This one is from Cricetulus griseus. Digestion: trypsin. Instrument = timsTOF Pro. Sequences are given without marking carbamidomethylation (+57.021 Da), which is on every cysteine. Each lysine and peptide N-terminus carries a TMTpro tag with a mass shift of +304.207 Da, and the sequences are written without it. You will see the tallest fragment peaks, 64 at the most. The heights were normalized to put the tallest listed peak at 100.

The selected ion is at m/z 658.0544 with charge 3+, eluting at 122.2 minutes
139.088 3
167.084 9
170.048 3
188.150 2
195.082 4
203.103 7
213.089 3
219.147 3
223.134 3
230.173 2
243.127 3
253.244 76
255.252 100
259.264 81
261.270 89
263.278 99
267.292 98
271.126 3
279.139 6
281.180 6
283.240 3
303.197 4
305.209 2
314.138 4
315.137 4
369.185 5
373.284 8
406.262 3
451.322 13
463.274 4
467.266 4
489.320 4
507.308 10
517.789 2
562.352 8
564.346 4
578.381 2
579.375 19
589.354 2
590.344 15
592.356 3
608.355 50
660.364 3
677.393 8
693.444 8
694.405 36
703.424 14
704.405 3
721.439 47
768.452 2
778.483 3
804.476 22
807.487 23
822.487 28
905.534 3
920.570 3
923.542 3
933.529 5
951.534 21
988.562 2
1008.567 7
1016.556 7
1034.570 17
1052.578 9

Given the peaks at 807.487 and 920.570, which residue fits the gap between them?
The separation is 113.083, consistent with leucine or isoleucine (L/I) at residue mass 113.084.

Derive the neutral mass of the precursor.
1971.141 Da = 3 × (m/z − 1.00728).

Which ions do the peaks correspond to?
406.26 (b1), 451.32 (y1), 507.31 (b2), 562.35 (y2-NH3), 579.38 (y2), 590.34 (b3-H2O), 608.36 (b3), 693.44 (a4), 694.41 (y3), 703.42 (b4-H2O), 721.44 (b4), 804.48 (b5-H2O), 807.49 (y4), 822.49 (b5), 920.57 (y5), 951.53 (b6), 1034.57 (b7-H2O), 1052.58 (b7)

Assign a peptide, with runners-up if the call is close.
1. TTTLTETILDQK (confidence 99%)

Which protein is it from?
Microtubule-associated protein 1A (Map1a, A0A9J7G8Z0), residues 1802 to 1813; it is shared, with other genes numbering 2.

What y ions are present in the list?
y1, y2, y3, y4 and y5.